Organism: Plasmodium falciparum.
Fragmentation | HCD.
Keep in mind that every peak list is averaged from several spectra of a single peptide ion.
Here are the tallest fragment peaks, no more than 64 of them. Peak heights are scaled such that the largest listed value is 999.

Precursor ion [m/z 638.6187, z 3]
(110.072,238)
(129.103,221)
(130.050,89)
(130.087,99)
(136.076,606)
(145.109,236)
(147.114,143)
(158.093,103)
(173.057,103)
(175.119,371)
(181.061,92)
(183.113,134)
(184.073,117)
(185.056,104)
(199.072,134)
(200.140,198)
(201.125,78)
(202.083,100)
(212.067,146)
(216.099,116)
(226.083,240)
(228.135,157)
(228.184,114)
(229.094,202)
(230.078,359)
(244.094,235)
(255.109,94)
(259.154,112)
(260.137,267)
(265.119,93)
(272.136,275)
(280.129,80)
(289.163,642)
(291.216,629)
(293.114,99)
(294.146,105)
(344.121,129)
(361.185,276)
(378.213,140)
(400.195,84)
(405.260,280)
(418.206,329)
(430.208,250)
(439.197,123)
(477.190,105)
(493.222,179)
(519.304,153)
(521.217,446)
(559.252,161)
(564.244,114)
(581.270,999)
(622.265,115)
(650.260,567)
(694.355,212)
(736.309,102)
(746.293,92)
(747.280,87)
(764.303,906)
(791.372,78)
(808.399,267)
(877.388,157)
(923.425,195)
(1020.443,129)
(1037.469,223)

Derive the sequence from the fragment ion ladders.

Given a precursor m/z of 638.6187 and a charge of 3+, the neutral mass equals 1912.834 Da.

The y ladder begins at 19.018 (water plus a proton) and is read from the C-terminus:
y1 175.119: +156.101 = R
y2 289.163: +114.044 = N
y3 418.206: +129.043 = E
y4 581.270: +163.064 = Y
y5 694.355: +113.085 = L/I
y6 808.399: +114.044 = N
y7 923.425: +115.026 = D
y8 1037.469: +114.044 = N
MH+ minus the last y ion: 876.37 = an unassigned stretch

b series, read from the N-terminus, starting from a proton (1.007):
b1 260.137: +259.130 = D with the terminal +144.10
b2 361.185: +101.048 = T
b? 521.217: +160.032 = maybe C + G; order not shown
b? 650.260: +129.043 = E
b? 764.303: +114.043 = N
b? 877.388: +113.085 = L/I

These singly charged ions give only part of the sequence: (itraq4)-DT<160.032>ENLNDNLYENR. Leu and Ile weigh the same, so both are written L.

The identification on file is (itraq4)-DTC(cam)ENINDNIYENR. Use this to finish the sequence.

C(cam) weighs 160.031, for the gap of 160.032.
Total: 1912.834 Da calculated, 1912.834 Da from the precursor.

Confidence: confident, 99%
Marked peaks:
y1	175.119
y2	289.163
y3	418.206
y4	581.270
y5	694.355
y6	808.399
y7	923.425
y8	1037.469
b1	260.137
b2	361.185
b3	521.217
b4	650.260
b5	764.303
b6	877.388
y1-NH3	158.093
y2-NH3	272.136
y3-H2O	400.195
y4-NH3	564.244
y6-NH3	791.372
y8-NH3	1020.443
b5-H2O	746.293
b5-NH3	747.280
a3	493.222
a4	622.265
a5	736.309
int. NI-CO	200.140
int. ND-CO	202.083
int. EN-CO	216.099
int. EN-H2O	226.083
int. NI	228.135
int. ND	230.078
int. EN	244.094
int. YE-CO	265.119
int. YE	293.114
int. NDN	344.121
imm(Y)	136.076
tag ion	145.109